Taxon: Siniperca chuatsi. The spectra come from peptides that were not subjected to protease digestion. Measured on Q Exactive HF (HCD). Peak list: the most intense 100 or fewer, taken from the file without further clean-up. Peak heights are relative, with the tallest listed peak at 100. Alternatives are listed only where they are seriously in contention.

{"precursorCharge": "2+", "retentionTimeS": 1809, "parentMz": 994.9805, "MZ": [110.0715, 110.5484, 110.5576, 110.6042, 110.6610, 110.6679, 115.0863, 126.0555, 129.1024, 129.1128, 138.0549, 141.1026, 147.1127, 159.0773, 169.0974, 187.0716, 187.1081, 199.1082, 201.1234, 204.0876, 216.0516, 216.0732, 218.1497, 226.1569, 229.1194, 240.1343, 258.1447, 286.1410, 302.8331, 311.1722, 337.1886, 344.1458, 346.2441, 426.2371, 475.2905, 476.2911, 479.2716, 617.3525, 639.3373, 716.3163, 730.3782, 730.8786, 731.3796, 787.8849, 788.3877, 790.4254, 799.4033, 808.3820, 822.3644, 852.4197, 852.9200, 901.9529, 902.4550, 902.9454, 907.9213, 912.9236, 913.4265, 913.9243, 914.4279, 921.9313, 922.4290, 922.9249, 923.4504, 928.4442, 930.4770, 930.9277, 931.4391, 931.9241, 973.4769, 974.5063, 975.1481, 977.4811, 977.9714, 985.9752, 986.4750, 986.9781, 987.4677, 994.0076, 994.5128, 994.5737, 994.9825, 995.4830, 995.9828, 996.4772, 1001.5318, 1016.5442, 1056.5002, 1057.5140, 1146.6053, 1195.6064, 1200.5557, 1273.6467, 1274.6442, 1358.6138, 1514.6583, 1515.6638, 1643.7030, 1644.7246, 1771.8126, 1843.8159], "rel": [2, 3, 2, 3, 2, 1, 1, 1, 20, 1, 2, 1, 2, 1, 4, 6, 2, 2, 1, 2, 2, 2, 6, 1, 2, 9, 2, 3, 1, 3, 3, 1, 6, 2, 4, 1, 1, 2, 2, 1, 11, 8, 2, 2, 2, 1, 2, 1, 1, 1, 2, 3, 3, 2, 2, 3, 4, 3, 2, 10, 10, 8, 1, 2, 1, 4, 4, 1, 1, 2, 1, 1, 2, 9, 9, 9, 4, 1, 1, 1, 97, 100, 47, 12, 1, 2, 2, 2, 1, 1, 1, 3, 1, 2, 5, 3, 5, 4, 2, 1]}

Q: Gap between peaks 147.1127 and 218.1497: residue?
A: Gap of 71.0370 observed, consistent with residue mass 71.0371 for alanine (A).

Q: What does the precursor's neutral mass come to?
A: The calculation (m/z − 1.00728) × 2 returns 1987.946 Da.

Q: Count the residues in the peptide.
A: Residue count: 18.

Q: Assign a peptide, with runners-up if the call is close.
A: {"GEVEDSVQEARNAEEKAK": "99%"}

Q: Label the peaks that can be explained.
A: 995.4830: precursor++ 13C; 994.9825: precursor++; 995.9828: precursor++ 13C2; 129.1024: y1-H2O+; 996.4772: precursor++ 13C3; 730.3782: y13++; 922.4290: b17++ 13C; 921.9313: b17++; 986.4750: precursor-H2O++ 13C; 985.9752: precursor-H2O++; 986.9781: precursor-H2O++ 13C2; 730.8786: y13++ 13C; 922.9249: b17++ 13C2; 346.2441: y3+; 218.1497: y2+; 187.0716: b2+; 1643.7030: b15+; 1514.6583: b14+; 475.2905: y4+; 913.4265: b17-NH3++; 169.0974: int. SV-H2O; 902.4550: y16++ 13C; 913.9243: b17-NH3++ 13C; 1273.6467: y11+; 286.1410: b3+; 901.9529: y16++; 1515.6638: b14+ 13C; 912.9236: b17-H2O++; 731.3796: y13++ 13C2; 787.8849: y14++; 187.1081: int. SV; 229.1194: int. EV; 258.1447: a3+; 788.3877: y14++ 13C; 852.9200: y15++ 13C; 147.1127: y1+; 1771.8126: b16+; 1016.5442: y9+; 914.4279: b17-NH3++ 13C2; 201.1234: y2-NH3+; 1274.6442: y11+ 13C; 476.2911: y4+ 13C; 1200.5557: b11+; 716.3163: b7+; 344.1458: int. VED; 129.1128: imm R; 822.3644: b15++; 852.4197: y15++; 159.0773: a2+

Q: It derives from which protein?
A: Fast skeletal muscle myosin heavy chain isoform 2 (G0YU49), residues 1742 to 1759 (not unique: other genes encoding it, 3).

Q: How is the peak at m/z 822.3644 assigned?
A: Assignment for m/z 822.3644: b15++, i.e. the first 15 residues (GEVEDSVQEARNAEE), charge 2+.

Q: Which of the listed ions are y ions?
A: y1, y2, y3, y4, y9, y11, y13, y14, y15 and y16.